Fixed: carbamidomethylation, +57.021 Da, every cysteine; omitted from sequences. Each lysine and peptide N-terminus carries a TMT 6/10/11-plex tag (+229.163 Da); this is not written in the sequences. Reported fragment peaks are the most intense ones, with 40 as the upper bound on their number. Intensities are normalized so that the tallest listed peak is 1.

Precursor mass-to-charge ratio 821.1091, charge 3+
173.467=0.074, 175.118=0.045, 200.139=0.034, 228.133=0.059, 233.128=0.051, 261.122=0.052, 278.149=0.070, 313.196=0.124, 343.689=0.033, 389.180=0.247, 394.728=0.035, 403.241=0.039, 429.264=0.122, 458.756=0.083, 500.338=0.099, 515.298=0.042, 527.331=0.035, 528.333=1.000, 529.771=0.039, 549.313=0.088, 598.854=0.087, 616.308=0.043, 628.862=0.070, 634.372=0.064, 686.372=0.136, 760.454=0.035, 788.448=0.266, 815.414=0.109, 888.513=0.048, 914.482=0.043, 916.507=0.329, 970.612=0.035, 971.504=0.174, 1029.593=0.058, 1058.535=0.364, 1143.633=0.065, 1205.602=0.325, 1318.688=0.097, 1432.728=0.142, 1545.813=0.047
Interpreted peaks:
| m/z | ion |
|---|---|
| 175.118 | y(1) +R |
| 549.313 | y(5) |
| 686.372 | y(6) +H |
| 343.689 | y(6)++ |
| 815.414 | y(7) +E |
| 914.482 | y(8) +V |
| 971.504 | y(9) +G |
| 1058.535 | y(10) +S |
| 529.771 | y(10)++ |
| 1205.602 | y(11) +F |
| 1318.688 | y(12) +L |
| 1432.728 | y(13) +N |
| 1545.813 | y(14) +I |
| 429.264 | b(3) +AAG |
| 528.333 | b(4) +V |
| 788.448 | b(6) +PY |
| 916.507 | b(7) +Q |
| 1029.593 | b(8) +I |
| 1143.633 | b(9) +N |
| 500.338 | a(4) |
| 760.454 | a(6) |
| 888.513 | a(7) |
| 200.139 | int(IN-CO) |
| 228.133 | int(IN) |
| 233.128 | int(PY-CO) |
| 261.122 | int(PY) |
| 389.180 | int(PYQ) |
| 616.308 | int(PYQIN) |
Interpretation: AAGVPYQINLFSGVEHGFAVR 0.99
Calculated monoisotopic mass: 2460.3117 Da
Precursor mass error: -2.5 ppm
Bond coverage: 14 of 20
Protein match: Putative cytoplasm protein (CTHT_0039900, G0S8P8)
Position in protein: 204-224
Species: Chaetomium thermophilum
Observed mass: 2460.305 Da
Residues the ladder does not order: A1-G3, P5-Y6, G17-V20

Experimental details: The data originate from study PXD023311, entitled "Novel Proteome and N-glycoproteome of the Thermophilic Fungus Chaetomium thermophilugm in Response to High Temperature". The sample was sourced from Thermochaetoides thermophila. Sample details: strain: CGMCC 3.17990; material: mycelium; medium: CCM medium; time: 3 days growth; temperature: 30, 50 and 55 °C mixed in one TMT set; fraction: 7. Protein cleavage by trypsin. Tandem mass spectra were obtained on Q Exactive Plus by means of HCD fragmentation.